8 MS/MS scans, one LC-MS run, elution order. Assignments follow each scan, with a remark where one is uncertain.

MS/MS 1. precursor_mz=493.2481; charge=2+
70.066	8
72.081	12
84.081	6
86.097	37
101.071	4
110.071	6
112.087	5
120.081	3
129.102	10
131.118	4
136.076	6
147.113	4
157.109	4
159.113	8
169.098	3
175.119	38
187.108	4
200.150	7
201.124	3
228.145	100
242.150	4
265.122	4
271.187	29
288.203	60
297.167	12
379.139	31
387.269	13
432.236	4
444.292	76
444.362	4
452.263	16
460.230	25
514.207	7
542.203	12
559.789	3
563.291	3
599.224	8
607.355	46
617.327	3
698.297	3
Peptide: RAC(triox)YGVLR - 90%
Mass error: +0.6 ppm
Share of listed intensity explained: 73%
Order not fixed by the main ion series: R1-A2
Peaks accounted for: 175.119 = y(1) +R | 288.203 = y(2) +L | 387.269 = y(3) +V | 444.292 = y(4) +G | 607.355 = y(5) +Y | 228.145 = b(2) +RA | 379.139 = b(3) +C(triox) | 542.203 = b(4) +Y | 599.224 = b(5) +G | 698.297 = b(6) +V | 157.109 = y(1)-18 | 200.150 = a(2) | 514.207 = a(4) | 72.081 = V immonium | 86.097 = L/I immonium | 112.087 = R-17 immonium | 136.076 = Y immonium

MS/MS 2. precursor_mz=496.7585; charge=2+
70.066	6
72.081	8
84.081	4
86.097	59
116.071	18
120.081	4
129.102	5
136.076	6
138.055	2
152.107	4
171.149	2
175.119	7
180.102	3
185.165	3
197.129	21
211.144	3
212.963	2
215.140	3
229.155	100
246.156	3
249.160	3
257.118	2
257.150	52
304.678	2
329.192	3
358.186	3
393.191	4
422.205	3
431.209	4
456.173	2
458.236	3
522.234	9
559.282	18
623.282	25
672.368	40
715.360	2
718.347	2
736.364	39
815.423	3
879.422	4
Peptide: LE(me)LTEM(ox)AR - 90%
Mass error: +1.6 ppm
Share of listed intensity explained: 81%
Protein match: Calbindin (CALB1, P04467)
Organism: Bos taurus
Order not fixed by the main ion series: none
Peaks accounted for: 175.119 = y(1) +R | 246.156 = y(2) +A | 393.191 = y(3) +M(ox) | 522.234 = y(4) +E | 623.282 = y(5) +T | 736.364 = y(6) +L | 879.422 = y(7) +E(me) | 257.150 = b(2) +LE(me) | 329.192 = y(3)-64 | 458.236 = y(4)-64 | 559.282 = y(5)-64 | 672.368 = y(6)-64 | 815.423 = y(7)-64 | 431.209 = y(7)-18^2 | 229.155 = a(2) | 197.129 = int. LT-18 | 215.140 = int. LT | 86.097 = L/I immonium

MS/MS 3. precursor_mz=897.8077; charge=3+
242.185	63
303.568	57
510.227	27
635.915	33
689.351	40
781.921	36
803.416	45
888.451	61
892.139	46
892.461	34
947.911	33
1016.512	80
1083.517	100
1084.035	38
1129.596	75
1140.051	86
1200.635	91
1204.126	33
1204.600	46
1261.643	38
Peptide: AVLKIDNQC(pam)PSHLAIQENANTLAR selected as M+1 - 90%
Share of listed intensity explained: 59%
Protein match: Fructose-bisphosphate aldolase B (ALDOB, Q3T0S5)
Organism: Bos taurus
Order not fixed by the main ion series: A1-L3, D6-H12, E17-R24
Peaks accounted for: 888.451 = y(8) | 1016.512 = y(9) +Q | 1129.596 = y(10) +I | 1200.635 = y(11) +A | 1083.517 = y(19)^2 | 1140.051 = y(20)^2 +I | 1204.126 = y(21)^2 +K | 689.351 = b(12)^2 | 242.185 = int. LK

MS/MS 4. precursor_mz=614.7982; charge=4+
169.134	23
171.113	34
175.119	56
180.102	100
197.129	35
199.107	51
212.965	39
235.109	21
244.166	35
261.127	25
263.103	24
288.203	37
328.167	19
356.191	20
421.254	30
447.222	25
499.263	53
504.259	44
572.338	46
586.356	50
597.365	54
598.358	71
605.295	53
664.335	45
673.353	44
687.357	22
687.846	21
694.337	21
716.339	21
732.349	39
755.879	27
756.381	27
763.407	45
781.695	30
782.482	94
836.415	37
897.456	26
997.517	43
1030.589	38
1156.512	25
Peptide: LM(ox)DYYDKHFTQPHVQDFVR selected as M+1 - 90%
Share of listed intensity explained: 35%
Protein match: Malonate--CoA ligase ACSF3, mitochondrial (ACSF3, Q58DN7)
Organism: Bos taurus
Order not fixed by the main ion series: L1-M2, D3-K7, F9-Q11, P12-H13, Q15-D16, F17-V18
Peaks accounted for: 175.119 = y(1) +R | 421.254 = y(3) +FV | 664.335 = y(5) +QD | 763.407 = y(6) +V | 997.517 = y(8) +PH | 499.263 = y(8)^2 | 687.357 = y(11)^2 +FTQ | 755.879 = y(12)^2 +H | 504.259 = y(12)^3 | 732.349 = y(17)^3 | 261.127 = b(2) +LM(ox) | 605.295 = y(10)-17^2 | 197.129 = b(2)-64 | 756.381 = y(12)^2 iso1

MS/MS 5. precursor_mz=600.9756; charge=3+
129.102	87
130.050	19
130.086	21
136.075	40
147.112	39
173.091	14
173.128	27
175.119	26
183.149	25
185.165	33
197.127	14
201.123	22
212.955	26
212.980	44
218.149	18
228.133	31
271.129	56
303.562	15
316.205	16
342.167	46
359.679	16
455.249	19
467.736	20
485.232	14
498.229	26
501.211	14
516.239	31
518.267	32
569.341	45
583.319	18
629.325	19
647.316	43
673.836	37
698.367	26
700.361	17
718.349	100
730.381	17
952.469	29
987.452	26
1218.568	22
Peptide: (fo)-LEALKEGGGSLAEYHAK - 90%
Mass error: -0.2 ppm
Share of listed intensity explained: 55%
Protein match: Apolipoprotein A-I (APOA1, P15497)
Organism: Bos taurus
Order not fixed by the main ion series: L1-E2, E6-L11, Y14-H15
Peaks accounted for: 147.112 = y(1) +K | 218.149 = y(2) +A | 518.267 = y(4) +YH | 647.316 = y(5) +E | 718.349 = y(6) +A | 359.679 = y(6)^2 | 1218.568 = y(12) | 673.836 = y(13)^2 +K | 730.381 = y(14)^2 +L | 271.129 = b(2) +(fo)-LE | 342.167 = b(3) +A | 455.249 = b(4) +L | 129.102 = y(1)-18 | 130.086 = y(1)-17 | 201.123 = y(2)-17 | 952.469 = b(10)-18 | 501.211 = int. AEYH | 136.075 = Y immonium

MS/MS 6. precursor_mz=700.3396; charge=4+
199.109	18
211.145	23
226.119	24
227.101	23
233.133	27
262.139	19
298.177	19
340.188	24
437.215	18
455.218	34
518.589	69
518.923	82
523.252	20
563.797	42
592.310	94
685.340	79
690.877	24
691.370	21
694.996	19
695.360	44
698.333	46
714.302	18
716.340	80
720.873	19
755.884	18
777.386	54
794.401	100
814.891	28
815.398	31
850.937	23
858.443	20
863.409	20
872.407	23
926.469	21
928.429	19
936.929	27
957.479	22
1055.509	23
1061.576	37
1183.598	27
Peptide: DKEETLPLEDGW(ox)WGPGVRPTAGEDK - 35%
Peaks accounted for: 262.139 = y(2) +DK | 437.215 = y(8)^2 | 563.797 = y(11)^2 +PGV | 1183.598 = y(12) +G | 592.310 = y(12)^2 | 685.340 = y(13)^2 +W | 814.891 = y(15)^2 +GW(ox) | 872.407 = y(16)^2 +D | 936.929 = y(17)^2 +E | 694.996 = y(19)^3 +PL | 716.340 = b(6) | 926.469 = b(8) +PL | 1055.509 = b(9) +E | 777.386 = y(14)-18^2 | 863.409 = y(16)-18^2 | 928.429 = y(17)-17^2 | 226.119 = b(2)-18 | 227.101 = b(2)-17 | 698.333 = b(6)-18 | 211.145 = int. LP | 340.188 = int. PLE | 714.302 = int. PLEDGW(ox) | 815.398 = y(15)^2 iso1

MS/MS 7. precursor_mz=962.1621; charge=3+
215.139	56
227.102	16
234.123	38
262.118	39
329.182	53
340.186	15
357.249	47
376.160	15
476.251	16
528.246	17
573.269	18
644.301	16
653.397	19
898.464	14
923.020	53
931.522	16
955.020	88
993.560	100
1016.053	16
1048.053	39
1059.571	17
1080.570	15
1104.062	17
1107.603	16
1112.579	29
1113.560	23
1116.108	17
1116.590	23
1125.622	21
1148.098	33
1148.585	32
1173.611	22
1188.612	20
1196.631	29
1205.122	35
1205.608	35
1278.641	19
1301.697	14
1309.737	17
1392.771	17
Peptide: TLNFNAEGEPELLM(ox)LANW(ox)RPAQPLK - 70%
Peaks accounted for: 357.249 = y(3) +PLK | 653.397 = y(6) +PAQ | 1125.622 = y(9) +NW(ox)R | 1309.737 = y(11) +LA | 955.020 = y(16)^2 | 1048.053 = y(18)^2 +GE | 1112.579 = y(19)^2 +E | 1148.098 = y(20)^2 +A | 1205.122 = y(21)^2 +N | 1278.641 = y(22)^2 +F | 215.139 = b(2) +TL | 329.182 = b(3) +N | 476.251 = b(4) +F | 1392.771 = y(12)-64 | 923.020 = y(16)-64^2 | 1016.053 = y(18)-64^2 | 1080.570 = y(19)-64^2 | 1104.062 = y(19)-17^2 | 573.269 = b(5)-17 | 644.301 = b(6)-17 | 227.102 = int. EP | 234.123 = int. NF-28 | 262.118 = int. NF | 340.186 = int. PEL | 376.160 = int. NFN

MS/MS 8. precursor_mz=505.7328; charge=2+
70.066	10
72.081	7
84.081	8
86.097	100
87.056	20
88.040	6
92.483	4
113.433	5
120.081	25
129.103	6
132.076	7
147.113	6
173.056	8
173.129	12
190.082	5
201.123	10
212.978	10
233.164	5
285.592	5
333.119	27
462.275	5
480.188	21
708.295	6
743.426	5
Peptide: NW(diox)FLDLNG - 90%
Mass error: +0.5 ppm
Share of listed intensity explained: 68%
Protein match: Glutamyl aminopeptidase (ENPEP, Q32LQ0)
Organism: Bos taurus
Order not fixed by the main ion series: N1-W2, L4-D5, N7-G8
Peaks accounted for: 190.082 = y(2) +NG | 333.119 = b(2) +NW(diox) | 480.188 = b(3) +F | 708.295 = b(5) +LD | 173.056 = y(2)-17 | 87.056 = a(1) | 86.097 = L/I immonium | 88.040 = D immonium | 120.081 = F immonium

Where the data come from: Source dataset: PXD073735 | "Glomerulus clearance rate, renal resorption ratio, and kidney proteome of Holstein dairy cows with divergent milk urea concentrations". Biological source: Bos taurus. Sample details: strain: German Holstein; material: kidney cortex and medulla; medium: total mixed ration, 15% crude protein. The proteins had been digested by trypsin. The experiment used Q Exactive HF as its mass spectrometer.